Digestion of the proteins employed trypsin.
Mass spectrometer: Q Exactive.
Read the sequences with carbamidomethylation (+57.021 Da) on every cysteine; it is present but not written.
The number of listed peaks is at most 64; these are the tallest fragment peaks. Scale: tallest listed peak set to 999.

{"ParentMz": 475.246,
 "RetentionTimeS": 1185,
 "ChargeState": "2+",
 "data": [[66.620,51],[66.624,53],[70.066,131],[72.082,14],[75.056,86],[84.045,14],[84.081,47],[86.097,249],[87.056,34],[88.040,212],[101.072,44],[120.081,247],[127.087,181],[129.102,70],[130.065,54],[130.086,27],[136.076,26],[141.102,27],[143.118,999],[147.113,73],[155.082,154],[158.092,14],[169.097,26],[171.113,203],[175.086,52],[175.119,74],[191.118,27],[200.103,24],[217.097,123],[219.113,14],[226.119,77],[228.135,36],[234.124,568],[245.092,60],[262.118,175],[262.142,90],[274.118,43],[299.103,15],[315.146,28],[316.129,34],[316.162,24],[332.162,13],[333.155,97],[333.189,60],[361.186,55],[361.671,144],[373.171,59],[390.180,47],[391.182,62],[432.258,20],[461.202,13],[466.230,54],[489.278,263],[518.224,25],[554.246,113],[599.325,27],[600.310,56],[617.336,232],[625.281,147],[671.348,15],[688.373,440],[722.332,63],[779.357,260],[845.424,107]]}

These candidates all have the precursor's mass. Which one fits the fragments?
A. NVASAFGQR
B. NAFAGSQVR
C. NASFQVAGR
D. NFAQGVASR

It is D, NFAQGVASR. Ion types: b and y; matched: 1 for A, 4 for B, 1 for C and 8 for D.

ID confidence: 0.99
Peak labels:
234.124  a2
688.373  y7
489.278  y5
120.081  Imm-F
617.336  y6
262.118  b2
333.155  b3
175.119  y1
245.092  b2-17
333.189  y3
600.310  y6-17
101.072  Imm-Q
228.135  internal-GVA
87.056  a1
316.129  b3-17
315.146  b3-18
599.325  y6-18
316.162  y3-17
432.258  y4
671.348  y7-17
84.045  Imm-Q-17
72.082  Imm-V
158.092  y1-17